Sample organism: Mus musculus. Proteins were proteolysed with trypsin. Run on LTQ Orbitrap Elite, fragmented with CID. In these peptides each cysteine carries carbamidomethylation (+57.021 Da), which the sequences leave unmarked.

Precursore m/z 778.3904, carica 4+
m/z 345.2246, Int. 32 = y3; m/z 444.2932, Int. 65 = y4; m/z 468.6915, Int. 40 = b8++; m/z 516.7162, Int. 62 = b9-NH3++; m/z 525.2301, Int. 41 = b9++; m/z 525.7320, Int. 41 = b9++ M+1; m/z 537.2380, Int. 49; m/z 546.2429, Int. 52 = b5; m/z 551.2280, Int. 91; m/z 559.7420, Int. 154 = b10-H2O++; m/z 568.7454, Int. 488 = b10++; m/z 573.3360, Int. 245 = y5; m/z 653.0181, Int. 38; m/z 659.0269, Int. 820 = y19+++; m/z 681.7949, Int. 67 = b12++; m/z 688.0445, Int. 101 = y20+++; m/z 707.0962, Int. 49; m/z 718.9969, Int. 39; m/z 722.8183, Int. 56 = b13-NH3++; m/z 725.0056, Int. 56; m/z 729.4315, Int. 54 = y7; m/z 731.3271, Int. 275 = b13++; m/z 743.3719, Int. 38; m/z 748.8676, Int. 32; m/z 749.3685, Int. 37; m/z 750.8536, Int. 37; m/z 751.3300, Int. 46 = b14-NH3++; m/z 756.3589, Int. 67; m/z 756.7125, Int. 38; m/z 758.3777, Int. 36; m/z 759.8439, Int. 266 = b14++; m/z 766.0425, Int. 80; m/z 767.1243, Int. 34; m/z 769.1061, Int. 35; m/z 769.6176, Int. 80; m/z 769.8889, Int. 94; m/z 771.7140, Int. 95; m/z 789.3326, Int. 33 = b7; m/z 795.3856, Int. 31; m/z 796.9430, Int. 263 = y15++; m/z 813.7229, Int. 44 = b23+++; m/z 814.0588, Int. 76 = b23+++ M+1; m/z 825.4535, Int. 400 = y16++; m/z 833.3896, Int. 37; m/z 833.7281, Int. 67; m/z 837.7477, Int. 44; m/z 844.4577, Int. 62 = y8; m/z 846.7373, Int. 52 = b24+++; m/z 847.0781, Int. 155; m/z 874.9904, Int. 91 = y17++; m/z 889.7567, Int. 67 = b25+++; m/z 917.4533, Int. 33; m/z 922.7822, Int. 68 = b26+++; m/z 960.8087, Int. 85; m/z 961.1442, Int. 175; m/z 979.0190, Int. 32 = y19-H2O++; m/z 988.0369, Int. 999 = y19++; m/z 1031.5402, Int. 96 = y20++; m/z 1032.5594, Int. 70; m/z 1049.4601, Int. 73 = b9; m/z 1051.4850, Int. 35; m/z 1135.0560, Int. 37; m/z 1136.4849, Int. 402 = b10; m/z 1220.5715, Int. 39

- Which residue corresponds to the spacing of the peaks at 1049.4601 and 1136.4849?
  Peak-to-peak difference 87.0248; matches serine (S), residue mass 87.0320.

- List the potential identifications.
  * RGSMNNEM(+15.99)LSPEVGPVRDPLADGVEVLGR [98%]

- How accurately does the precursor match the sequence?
  The m/z should be 778.3894 in theory, so the error is +1.3 ppm.

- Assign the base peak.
  m/z 988.0369 is assigned as y19++, that is, the last 19 residues (PEVGPVRDPLADGVEVLGR), charge 2+.

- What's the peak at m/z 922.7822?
  The annotation at m/z 922.7822 is b26+++, which stands for the first 26 residues (RGSMNNEMLSPEVGPVRDPLADGVEV), charge 3+.